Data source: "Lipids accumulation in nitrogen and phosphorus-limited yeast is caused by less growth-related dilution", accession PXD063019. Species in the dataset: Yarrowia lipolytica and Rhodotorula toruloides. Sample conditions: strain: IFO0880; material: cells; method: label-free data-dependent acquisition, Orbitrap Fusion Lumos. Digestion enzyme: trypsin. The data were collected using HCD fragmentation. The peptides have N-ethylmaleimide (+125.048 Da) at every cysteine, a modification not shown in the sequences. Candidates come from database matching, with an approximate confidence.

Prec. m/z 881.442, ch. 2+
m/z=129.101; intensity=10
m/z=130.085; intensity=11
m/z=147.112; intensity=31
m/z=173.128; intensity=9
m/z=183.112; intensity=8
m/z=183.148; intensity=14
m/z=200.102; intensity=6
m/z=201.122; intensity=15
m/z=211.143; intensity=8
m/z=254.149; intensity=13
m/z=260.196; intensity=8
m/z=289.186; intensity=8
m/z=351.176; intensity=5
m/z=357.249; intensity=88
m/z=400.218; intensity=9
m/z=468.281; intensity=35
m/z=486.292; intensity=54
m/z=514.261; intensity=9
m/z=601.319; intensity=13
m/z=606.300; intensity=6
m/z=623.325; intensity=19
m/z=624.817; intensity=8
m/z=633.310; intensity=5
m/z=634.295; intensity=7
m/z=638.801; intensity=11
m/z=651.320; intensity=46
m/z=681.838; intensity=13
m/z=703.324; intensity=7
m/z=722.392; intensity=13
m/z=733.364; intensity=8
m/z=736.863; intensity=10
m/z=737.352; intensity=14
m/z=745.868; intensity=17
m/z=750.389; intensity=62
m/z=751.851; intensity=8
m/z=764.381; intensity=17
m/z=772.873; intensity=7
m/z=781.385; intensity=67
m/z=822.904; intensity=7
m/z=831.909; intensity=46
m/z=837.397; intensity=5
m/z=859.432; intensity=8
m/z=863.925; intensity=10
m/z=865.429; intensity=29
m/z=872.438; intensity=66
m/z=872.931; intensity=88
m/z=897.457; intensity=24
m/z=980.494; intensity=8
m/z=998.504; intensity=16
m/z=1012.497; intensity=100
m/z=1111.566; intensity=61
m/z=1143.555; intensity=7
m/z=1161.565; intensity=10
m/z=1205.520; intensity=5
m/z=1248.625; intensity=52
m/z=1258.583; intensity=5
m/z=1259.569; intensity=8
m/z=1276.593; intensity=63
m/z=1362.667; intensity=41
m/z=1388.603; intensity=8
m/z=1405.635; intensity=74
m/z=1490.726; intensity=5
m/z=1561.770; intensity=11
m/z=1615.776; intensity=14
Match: VTAQNHVFTYDEPIK
Assignment confidence: very high, 99%
Close rivals: nothing close
Formula: C80H120N20O25
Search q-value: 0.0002
Fragment annotation: y1 147.112 | y2 260.196 | y3 357.249 | y4 486.292 | y5 601.319 | y6 764.381 | y7 865.429 | y8 1012.497 | y9 1111.566 | y10 1248.625 | y10++ 624.817 | y11 1362.667 | y11++ 681.838 | y12 1490.726 | y12++ 745.868 | y13 1561.770 | y13++ 781.385 | y14++ 831.909 | b2 201.122 | b4 400.218 | b5 514.261 | b6 651.320 | b7 750.389 | b8 897.457 | b9 998.504 | b10 1161.565 | b11 1276.593 | b11++ 638.801 | b12 1405.635 | b12++ 703.324 | b13++ 751.851 | b14 1615.776 | y1-H2O 129.101 | y1-NH3 130.085 | y4-H2O 468.281 | y12-H2O++ 736.863 | y12-NH3++ 737.352 | y13-NH3++ 772.873 | y14-H2O++ 822.904 | b2-H2O 183.112 | b3-H2O 254.149 | b6-H2O 633.310 | b6-NH3 634.295 | b7-NH3 733.364 | b9-H2O 980.494 | b10-H2O 1143.555 | b11-H2O 1258.583 | b11-NH3 1259.569 | b12-NH3 1388.603 | a2 173.128 | a6 623.325 | a7 722.392 | precursor-H2O++ 872.438 | precursor-NH3++ 872.931 | internal PI-CO 183.148 | internal AQ 200.102 | internal PI 211.143 | internal NHV 351.176